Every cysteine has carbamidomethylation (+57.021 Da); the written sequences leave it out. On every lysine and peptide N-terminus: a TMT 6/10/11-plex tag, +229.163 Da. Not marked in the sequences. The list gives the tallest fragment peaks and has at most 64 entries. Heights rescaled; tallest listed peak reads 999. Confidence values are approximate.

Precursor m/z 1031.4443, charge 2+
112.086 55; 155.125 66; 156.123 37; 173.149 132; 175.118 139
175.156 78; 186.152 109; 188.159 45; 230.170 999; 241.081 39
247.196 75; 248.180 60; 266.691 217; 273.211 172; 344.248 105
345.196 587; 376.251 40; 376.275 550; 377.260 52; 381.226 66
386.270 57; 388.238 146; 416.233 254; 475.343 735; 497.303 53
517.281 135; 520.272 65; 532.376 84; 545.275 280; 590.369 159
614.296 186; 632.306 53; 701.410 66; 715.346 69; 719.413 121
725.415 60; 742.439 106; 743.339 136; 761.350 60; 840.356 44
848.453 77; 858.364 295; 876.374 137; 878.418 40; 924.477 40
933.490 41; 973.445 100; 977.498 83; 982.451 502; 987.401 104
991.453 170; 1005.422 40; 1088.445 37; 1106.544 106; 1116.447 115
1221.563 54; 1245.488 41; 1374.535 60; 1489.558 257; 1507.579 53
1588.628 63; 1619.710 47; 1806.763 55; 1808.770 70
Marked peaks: cleaved tag = 230.17; y2+ = 475.34; b1+ = 345.20; y1+ = 376.28; precursor-H3PO4++ = 982.45; b6-H3PO4+ = 858.36; b3+ = 545.28; b11-H3PO4+ = 1489.56; b2+ = 416.23; b4-H3PO4+ = 614.30; y3+ = 590.37; a2+ = 388.24; b5-H3PO4+ = 743.34; a3+ = 517.28; y4+ = 719.41; b8-H3PO4+ = 1116.45; y7+ = 1106.54; b7-H3PO4+ = 987.40; y6+ = 977.50; y5+ = 848.45; b12-H3PO4+ = 1588.63; b10-H3PO4+ = 1374.54; y8+ = 1221.56; y12-H3PO4+ = 1619.71; b9-H3PO4+ = 1245.49
Likeliest peptide: DAES(+79.97)EDEEEEDVK
Estimated confidence: almost certain
PTMs: phosphorylation on S4
Precursor error: +1.2 ppm
Cleavages seen: 11 of 12
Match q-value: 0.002
Species: Homo sapiens
Neutral mass: 2060.874 Da
Cleavage: one end was not made by the enzyme

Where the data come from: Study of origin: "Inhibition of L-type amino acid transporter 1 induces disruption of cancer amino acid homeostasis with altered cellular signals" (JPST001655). Organism of origin: Homo sapiens. Conditions of this sample: material: biliary tract cancer cells; strain: KKU-100; time: 15 min; extract: Fe(III)-IMAC phosphopeptide enrichment. Cleavage enzyme: trypsin. Data acquired on Q Exactive.